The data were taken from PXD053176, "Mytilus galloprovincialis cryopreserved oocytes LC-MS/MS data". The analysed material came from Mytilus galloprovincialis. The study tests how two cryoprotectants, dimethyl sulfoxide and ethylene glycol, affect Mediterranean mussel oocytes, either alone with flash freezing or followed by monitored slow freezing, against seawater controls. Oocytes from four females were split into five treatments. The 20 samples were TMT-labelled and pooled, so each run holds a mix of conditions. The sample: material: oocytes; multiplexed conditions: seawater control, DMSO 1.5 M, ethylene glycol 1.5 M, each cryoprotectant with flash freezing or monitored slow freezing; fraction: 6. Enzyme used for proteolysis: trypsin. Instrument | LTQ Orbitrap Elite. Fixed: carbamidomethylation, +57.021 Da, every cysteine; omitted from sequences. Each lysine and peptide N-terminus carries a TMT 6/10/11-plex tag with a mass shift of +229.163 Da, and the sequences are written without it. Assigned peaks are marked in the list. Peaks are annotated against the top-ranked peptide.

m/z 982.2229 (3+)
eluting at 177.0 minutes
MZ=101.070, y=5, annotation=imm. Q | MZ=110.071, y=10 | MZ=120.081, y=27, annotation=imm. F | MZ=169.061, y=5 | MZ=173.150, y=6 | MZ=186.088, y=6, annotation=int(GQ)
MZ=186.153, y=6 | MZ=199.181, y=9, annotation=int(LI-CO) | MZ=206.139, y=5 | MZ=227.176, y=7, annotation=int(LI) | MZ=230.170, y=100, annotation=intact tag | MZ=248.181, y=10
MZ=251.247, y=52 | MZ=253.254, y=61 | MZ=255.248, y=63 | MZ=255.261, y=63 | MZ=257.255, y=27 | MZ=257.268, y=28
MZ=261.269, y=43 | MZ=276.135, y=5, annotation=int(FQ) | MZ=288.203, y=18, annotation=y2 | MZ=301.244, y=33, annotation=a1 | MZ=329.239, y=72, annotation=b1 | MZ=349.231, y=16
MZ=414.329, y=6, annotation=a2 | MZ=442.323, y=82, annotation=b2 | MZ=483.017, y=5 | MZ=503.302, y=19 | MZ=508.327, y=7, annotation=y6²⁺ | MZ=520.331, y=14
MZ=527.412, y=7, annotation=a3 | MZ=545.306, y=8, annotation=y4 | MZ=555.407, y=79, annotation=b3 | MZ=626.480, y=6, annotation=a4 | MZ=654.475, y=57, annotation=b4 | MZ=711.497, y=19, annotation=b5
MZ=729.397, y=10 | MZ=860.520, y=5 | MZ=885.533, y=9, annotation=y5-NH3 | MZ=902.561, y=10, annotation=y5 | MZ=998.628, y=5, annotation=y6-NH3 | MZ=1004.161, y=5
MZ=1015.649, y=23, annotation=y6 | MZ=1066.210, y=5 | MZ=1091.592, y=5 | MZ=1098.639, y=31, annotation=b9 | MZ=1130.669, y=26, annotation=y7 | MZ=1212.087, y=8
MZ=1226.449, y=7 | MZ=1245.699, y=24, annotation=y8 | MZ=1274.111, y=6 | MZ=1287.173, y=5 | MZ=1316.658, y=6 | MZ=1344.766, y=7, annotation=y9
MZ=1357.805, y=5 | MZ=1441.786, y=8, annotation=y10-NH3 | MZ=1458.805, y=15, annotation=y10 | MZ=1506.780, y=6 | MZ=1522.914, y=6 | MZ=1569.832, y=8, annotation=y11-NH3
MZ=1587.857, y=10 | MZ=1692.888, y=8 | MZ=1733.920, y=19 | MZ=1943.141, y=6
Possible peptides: {"VLIVGQGSDLFQNVDDIKQELR": 0.99}
Precursor error: +1.1 ppm | Bonds covered: 14 of 21 | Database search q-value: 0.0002 | Protein's organism: Mytilus galloprovincialis